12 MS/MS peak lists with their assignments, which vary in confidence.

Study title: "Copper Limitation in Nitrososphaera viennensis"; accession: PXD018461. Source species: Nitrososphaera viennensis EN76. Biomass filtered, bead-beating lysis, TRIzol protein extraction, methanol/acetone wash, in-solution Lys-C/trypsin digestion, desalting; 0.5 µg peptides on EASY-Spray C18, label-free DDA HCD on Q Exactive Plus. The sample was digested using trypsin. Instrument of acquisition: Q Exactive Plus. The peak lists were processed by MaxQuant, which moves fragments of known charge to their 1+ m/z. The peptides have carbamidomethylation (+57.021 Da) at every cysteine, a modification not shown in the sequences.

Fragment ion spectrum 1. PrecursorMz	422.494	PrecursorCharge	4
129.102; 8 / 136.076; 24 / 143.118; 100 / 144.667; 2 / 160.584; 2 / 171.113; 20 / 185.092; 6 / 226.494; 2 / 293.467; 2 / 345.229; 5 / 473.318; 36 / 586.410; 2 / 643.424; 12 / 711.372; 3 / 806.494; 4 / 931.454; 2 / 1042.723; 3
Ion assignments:
473.318: y4
586.410: y5 +I
643.424: y6 +G
806.494: y7 +Y
171.113: b2 +GI
129.102: y1-H2O
143.118: a2
136.076: Y immonium
Peptide candidates: {"GIDPQKLEYGIGIRK": 0.90}

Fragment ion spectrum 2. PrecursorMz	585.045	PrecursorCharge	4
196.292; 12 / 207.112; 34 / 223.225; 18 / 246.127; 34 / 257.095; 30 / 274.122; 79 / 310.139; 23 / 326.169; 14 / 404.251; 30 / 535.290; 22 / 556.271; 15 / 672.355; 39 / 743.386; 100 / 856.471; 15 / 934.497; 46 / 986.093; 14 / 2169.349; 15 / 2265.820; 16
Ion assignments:
404.251: y4
535.290: y5 +M
672.355: y6 +H
743.386: y7 +A
856.471: y8 +I
274.122: b2 +IC
246.127: a2
310.139: internal PPD
326.169: internal PDL
Peptide candidates: {"ICPPDLKEGLDDQIAHMSGIK": 0.90}

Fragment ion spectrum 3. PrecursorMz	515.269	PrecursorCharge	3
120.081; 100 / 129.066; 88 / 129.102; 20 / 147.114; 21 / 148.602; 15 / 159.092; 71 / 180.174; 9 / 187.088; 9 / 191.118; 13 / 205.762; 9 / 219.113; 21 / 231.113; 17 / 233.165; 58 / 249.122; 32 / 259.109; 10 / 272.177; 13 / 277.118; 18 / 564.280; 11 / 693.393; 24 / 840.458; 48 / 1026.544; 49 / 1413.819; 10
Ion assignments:
147.114: y1 +K
693.393: y6
840.458: y7 +F
1026.544: y8 +W
129.066: b2 +GA
129.102: y1-H2O
249.122: internal EF-CO
259.109: internal EF-H2O
277.118: internal EF
120.081: F immonium
159.092: W immonium
Peptide candidates: {"GAEFIWFDGKFVK": 0.90}

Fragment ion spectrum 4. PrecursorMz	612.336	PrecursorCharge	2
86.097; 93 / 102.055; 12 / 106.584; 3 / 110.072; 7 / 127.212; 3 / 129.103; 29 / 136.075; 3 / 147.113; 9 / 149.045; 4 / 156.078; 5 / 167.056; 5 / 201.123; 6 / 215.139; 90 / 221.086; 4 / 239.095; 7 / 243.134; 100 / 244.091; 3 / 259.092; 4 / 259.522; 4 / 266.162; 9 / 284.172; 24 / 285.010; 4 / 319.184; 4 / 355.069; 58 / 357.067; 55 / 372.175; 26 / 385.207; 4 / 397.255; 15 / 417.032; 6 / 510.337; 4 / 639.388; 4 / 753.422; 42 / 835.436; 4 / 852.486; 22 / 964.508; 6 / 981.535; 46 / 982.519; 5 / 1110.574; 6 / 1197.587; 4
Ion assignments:
147.113: y1 +K
284.172: y2 +H
397.255: y3 +L
510.337: y4 +I
639.388: y5 +E
753.422: y6 +N
852.486: y7 +V
981.535: y8 +E
1110.574: y9 +E
243.134: b2 +LE
372.175: b3 +E
129.103: y1-H2O
266.162: y2-H2O
964.508: y8-NH3
215.139: a2
244.091: internal NE
259.092: internal EE
86.097: L/I immonium
102.055: E immonium
110.072: H immonium
Peptide candidates: {"LEEVNEILHK": 0.99}

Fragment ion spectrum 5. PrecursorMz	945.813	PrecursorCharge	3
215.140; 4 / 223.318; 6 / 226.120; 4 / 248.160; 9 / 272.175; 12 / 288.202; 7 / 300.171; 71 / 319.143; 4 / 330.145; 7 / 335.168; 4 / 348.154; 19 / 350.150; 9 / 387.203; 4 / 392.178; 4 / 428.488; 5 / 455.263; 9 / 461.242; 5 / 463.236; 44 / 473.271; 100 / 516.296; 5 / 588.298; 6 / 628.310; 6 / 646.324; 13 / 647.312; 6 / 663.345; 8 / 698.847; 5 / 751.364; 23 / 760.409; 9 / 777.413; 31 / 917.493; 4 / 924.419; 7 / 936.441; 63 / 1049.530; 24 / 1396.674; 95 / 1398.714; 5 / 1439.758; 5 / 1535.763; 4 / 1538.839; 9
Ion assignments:
248.160: y2 +TK
473.271: y4 +PQ
588.298: y5 +D
751.364: y6 +Y
936.441: y8 +GQ
1049.530: y9 +L
1396.674: y12 +PSY
698.847: y12^2+
300.171: b2 +LW
463.236: b3 +Y
663.345: b5 +IS
760.409: b6 +P
1439.758: b13
455.263: y4-H2O
272.175: a2
226.120: internal PQ
330.145: internal PSY-H2O
348.154: internal PSY
350.150: internal WY
461.242: internal YISP
646.324: internal PSYLGQ
Peptide candidates: {"LWYISPPPPSTSLPSYLGQYDPQTK": 0.90}

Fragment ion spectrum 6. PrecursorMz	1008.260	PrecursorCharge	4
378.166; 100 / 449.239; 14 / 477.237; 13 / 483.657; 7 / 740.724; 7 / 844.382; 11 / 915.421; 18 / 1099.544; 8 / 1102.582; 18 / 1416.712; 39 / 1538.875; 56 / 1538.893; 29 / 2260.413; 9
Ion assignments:
1102.582: y19^2+
1416.712: y24^2+
915.421: b9
1099.544: b11 +LA
Peptide candidates: {"LAGGIDCDLLAVPEESWGSALLYFTGNKEHNVELRR": 0.60, "something else": 0.40}

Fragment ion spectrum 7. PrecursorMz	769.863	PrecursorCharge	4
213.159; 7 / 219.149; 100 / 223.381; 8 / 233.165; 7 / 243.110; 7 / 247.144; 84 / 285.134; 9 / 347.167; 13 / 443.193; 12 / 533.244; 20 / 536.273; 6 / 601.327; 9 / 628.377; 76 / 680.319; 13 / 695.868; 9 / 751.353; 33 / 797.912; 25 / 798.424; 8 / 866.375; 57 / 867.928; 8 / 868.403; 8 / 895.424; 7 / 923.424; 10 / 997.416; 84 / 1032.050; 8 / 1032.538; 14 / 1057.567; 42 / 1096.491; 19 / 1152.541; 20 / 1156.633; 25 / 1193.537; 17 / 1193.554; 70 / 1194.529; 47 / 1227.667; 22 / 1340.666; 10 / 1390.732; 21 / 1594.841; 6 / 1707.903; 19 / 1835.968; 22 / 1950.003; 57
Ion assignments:
347.167: y3 +GDR
533.244: y4 +W
680.319: y5 +F
751.353: y6 +A
866.375: y7 +D
997.416: y8 +M
1096.491: y9 +V
1193.537: y10 +P
1152.541: b10
867.928: b17-H2O^2+
868.403: b17-NH3^2+
443.193: internal PVMD
Peptide candidates: {"NADKFYDQAVKAGATATMPVMDAFWGDR": 0.90}

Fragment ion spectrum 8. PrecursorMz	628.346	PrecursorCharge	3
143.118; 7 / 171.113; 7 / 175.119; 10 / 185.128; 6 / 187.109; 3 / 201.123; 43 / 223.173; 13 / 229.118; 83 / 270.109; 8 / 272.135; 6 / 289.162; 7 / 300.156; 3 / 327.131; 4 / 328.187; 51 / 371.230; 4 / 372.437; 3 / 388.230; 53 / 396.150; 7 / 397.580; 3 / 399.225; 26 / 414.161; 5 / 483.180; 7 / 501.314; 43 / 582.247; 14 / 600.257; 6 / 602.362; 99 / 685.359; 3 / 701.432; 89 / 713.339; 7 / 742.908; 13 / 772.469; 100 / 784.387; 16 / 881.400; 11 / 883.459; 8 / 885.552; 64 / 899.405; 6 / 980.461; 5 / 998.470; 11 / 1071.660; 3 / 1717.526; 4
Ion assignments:
175.119: y1 +R
289.162: y2 +N
388.230: y3 +V
501.314: y4 +L
602.362: y5 +T
701.432: y6 +V
772.469: y7 +A
885.552: y8 +L
1071.660: y10 +SV
742.908: y15^2+
229.118: b2 +VE
328.187: b3 +V
399.225: b4 +A
899.405: b10
998.470: b11 +V
272.135: y2-NH3
881.400: b10-H2O
980.461: b11-H2O
201.123: a2
371.230: a4
143.118: internal VA-CO
171.113: internal VA
185.128: internal LA
187.109: internal SV
270.109: internal PGD
300.156: internal EVA
327.131: internal PGDG
414.161: internal PGDGS
Peptide candidates: {"VEVAPGDGSSVLAVTLVNR": 0.99}

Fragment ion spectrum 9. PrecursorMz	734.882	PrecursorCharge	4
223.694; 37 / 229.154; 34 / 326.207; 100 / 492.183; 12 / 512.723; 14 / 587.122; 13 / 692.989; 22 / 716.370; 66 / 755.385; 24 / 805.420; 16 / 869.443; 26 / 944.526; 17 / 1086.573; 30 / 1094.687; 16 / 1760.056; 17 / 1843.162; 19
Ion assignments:
944.526: y9
755.385: y14^2+
869.443: y16^2+ +EV
716.370: b6
1086.573: b10
805.420: b15-H2O^2+
Peptide candidates: {"FRPDSLIEGAIEVAEEVHAGLVREDGK": 0.60, "something else": 0.40}

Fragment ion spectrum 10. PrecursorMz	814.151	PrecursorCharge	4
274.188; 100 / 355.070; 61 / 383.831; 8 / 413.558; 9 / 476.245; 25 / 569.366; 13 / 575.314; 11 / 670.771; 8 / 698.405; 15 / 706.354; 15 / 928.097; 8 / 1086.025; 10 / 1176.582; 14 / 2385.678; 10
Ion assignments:
274.188: y2 +VR
476.245: y4 +SD
575.314: y5 +V
706.354: y6 +M
569.366: b5
698.405: b6 +E
1176.582: b10
Peptide candidates: {"KVELVEFSEDPAEFIRNMLNADMVSDVR": 0.90}

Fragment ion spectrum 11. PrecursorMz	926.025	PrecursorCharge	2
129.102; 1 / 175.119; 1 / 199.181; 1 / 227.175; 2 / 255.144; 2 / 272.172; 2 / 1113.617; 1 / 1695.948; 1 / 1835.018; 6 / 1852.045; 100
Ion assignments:
175.119: y1 +R
272.172: y2 +P
255.144: y2-NH3
Peptide candidates: {"RVAGVVVNWMPVSALPR": 0.60, "something else": 0.40}

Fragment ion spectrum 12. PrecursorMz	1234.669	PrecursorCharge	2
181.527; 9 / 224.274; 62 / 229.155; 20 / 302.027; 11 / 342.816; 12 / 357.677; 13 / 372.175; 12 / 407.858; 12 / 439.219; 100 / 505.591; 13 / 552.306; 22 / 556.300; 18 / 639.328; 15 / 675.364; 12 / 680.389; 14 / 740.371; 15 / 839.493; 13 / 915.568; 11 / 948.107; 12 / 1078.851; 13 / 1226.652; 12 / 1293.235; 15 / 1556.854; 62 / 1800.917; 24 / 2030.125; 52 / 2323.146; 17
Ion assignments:
439.219: y3 +YEK
552.306: y4 +L
639.328: y5 +S
740.371: y6 +T
556.300: b5
839.493: b8 +LGI
1556.854: b14
2030.125: b19
372.175: internal LEE
Peptide candidates: {"IALEELGIIDRSFVTATSLYEK": 0.90}